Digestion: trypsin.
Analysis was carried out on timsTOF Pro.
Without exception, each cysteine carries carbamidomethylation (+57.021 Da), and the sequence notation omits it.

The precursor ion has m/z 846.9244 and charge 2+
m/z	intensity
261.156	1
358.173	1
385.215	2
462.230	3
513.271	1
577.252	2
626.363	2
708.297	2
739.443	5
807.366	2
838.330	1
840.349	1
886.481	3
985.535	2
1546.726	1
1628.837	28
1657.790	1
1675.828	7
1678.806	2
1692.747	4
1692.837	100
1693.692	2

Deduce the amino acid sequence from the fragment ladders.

The precursor ion (m/z 846.9244, charge 2+) has a neutral mass of 1691.834 Da.

y-ion series, C-terminus onward, starting at 19.018 (water plus a proton):
y2 261.156: +242.138 = a gap (could be E + L/I, or K + N, in either order)
y4 462.230: +201.074 = a gap (could be N + S, in either order)
y5 577.252: +115.022 = D
y6 708.297: +131.045 = M
y7 807.366: +99.069 = V
Step from the final y ion to the whole peptide (MH+): 885.48 = a gap, not read here

b-ion series, N-terminus onward, starting at 1.007 (a proton):
b? 385.215: +384.208 = a gap, not read here
b? 513.271: +128.056 = Q
b? 626.363: +113.092 = L/I
b? 739.443: +113.080 = L/I
b? 886.481: +147.038 = M(+15.99)
b? 985.535: +99.054 = V
b? 1546.726: +561.191 = a gap, not read here
The whole peptide (MH+ - H2O) lies 128.10 above the last b ion, matching K

Between the cleavages of b 1546.726 and y 261.156, by the precursor mass: 114.03 = N

The steps fix <384.208>QLLM[Oxidation]VMD<201.074>NK, where a mass stands for residues that they leave open. Read L as L or I.

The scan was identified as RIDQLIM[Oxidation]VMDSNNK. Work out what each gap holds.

Gap 384.208 -> RID (384.212)
Gap 201.074 -> SN (201.075)
Calculated mass 1691.833 Da; observed 1691.834 Da.

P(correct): 0.99
Fragment ions: 261.16: y2, 358.17: y3-NH3, 385.22: b3, 462.23: y4, 513.27: b4, 577.25: y5, 626.36: b5, 708.30: y6, 739.44: b6, 807.37: y7, 886.48: b7, 985.54: b8, 1546.73: b13, 1692.84: precursor